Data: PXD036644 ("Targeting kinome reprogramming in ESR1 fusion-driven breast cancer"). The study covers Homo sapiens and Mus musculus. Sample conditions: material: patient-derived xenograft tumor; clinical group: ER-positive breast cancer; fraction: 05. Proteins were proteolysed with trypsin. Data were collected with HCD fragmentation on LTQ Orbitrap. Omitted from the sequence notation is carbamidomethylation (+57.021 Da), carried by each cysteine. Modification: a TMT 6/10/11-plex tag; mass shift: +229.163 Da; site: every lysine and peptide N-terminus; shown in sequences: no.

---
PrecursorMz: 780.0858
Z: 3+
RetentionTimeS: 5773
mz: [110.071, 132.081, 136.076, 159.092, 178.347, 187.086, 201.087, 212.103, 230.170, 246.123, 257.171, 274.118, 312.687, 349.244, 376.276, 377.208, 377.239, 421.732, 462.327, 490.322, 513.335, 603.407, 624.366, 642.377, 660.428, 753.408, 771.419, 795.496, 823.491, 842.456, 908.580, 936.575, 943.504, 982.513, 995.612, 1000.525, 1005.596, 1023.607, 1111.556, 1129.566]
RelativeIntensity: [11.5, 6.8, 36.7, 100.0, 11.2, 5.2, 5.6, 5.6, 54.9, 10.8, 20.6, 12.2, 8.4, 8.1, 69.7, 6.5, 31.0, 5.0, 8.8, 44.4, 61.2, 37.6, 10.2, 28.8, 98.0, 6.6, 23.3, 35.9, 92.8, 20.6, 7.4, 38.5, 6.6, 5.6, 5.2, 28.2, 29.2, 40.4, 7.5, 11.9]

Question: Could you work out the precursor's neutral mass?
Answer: Multiplying (m/z − 1.00728) by 3 gives a neutral mass of 2337.236 Da.

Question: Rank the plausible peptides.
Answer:
* FLLGYLSWEGTAEEHK (prob. 0.99)

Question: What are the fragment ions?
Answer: 110.071 [imm. H] | 136.076 [imm. Y] | 159.092 [imm. W] | 201.087 [internal AE] | 230.170 [cleaved tag] | 246.123 [internal SW-CO] | 257.171 [y2++] | 274.118 [internal SW] | 312.687 [y3-H2O++] | 349.244 [a1+] | 376.276 [y1+] | 377.208 [y4-H2O++] | 377.239 [b1+] | 421.732 [y5++] | 462.327 [a2+] | 490.322 [b2+] | 513.335 [y2+] | 603.407 [b3+] | 624.366 [y3-H2O+] | 642.377 [y3+] | 660.428 [b4+] | 753.408 [y4-H2O+] | 771.419 [y4+] | 795.496 [a5+] | 823.491 [b5+] | 842.456 [y5+] | 908.580 [a6+] | 936.575 [b6+] | 943.504 [y6+] | 982.513 [y7-H2O+] | 995.612 [a7+] | 1000.525 [y7+] | 1005.596 [b7-H2O+] | 1023.607 [b7+] | 1111.556 [y8-H2O+] | 1129.566 [y8+]